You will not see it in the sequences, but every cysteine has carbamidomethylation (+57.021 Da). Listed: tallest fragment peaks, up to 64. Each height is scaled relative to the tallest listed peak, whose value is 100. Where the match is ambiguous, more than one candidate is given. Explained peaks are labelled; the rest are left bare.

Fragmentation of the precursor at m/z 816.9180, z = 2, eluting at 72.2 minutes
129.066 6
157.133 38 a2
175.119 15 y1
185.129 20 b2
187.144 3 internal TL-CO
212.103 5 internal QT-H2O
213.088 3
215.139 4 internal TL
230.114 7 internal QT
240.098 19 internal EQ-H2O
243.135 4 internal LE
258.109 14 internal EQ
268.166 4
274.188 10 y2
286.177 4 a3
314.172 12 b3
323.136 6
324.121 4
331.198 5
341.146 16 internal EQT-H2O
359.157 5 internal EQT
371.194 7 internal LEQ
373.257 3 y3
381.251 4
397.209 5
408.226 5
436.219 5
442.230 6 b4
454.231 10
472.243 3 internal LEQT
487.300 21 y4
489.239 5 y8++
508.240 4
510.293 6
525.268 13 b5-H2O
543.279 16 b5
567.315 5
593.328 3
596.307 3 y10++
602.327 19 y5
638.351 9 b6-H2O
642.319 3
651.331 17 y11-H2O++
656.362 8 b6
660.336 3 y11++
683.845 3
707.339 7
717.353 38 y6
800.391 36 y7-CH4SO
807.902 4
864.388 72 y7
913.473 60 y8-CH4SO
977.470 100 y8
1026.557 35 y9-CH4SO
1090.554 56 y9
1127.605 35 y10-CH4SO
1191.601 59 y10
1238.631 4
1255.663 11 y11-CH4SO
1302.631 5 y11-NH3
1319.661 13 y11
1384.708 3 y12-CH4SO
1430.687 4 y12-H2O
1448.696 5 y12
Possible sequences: {"ALEQTLLM(ox)DDNVVR": "confident"}
PTMs: oxidation on M8 | Calculated monoisotopic mass: 1631.8189 Da | Precursor error: +1.6 ppm | Explained intensity: 90% | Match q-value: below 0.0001 | Taxon: Pisum sativum | Precursor neutral mass: 1631.821 Da | Order not fixed by the main ion series: A1-L2

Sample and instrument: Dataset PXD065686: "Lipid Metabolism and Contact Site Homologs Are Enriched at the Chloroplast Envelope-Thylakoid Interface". Material from Lathyrus oleraceus was analysed. Experimental condition: material: chloroplast membrane fraction; extract: sucrose gradient membrane fraction, in-gel tryptic digest. Peptides were generated by digestion with trypsin. Instrument = Orbitrap Eclipse.